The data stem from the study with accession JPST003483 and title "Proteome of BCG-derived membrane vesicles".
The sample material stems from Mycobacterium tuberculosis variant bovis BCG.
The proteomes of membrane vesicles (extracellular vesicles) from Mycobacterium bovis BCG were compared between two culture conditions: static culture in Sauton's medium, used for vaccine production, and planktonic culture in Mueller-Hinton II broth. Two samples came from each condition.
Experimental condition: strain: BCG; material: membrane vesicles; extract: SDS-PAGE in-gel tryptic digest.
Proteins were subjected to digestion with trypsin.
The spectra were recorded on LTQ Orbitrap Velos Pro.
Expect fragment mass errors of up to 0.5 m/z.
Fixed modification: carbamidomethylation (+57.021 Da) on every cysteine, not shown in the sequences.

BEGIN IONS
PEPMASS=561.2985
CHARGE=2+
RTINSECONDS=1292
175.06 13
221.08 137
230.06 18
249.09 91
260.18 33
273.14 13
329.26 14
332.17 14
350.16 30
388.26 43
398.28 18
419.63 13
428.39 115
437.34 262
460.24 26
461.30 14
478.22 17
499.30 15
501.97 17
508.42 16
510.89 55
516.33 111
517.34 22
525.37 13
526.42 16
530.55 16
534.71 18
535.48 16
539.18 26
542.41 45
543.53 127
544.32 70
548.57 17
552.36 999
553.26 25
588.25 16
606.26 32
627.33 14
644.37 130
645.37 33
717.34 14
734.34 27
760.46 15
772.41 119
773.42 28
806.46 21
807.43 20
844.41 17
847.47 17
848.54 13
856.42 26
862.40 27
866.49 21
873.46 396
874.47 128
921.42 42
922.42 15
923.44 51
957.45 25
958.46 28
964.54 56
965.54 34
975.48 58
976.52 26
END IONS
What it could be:
1) TFTQQQQLK | 99%
Calculated mass: 1120.5877 Da | Error: -4.7 ppm | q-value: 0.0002 | Taxon: Mycobacterium tuberculosis | Precursor neutral mass: 1120.582 Da
Fragment assignments: y2 260.18; y3 388.26; y4 516.33; y5 644.37; y6 772.41; y7 873.46; y7++ 437.34; y8++ 510.89; b2 249.09; b3 350.16; b4 478.22; b5 606.26; b6 734.34; b7 862.40; b8 975.48; y7-NH3 856.42; y7-H2O++ 428.39; b4-H2O 460.24; b8-H2O 957.45; b8-NH3 958.46; a2 221.08; precursor-H2O++ 552.36; y4 M+1 517.34; y5 M+1 645.37; y6 M+1 773.42; y7 M+1 874.47; b8 M+1 976.52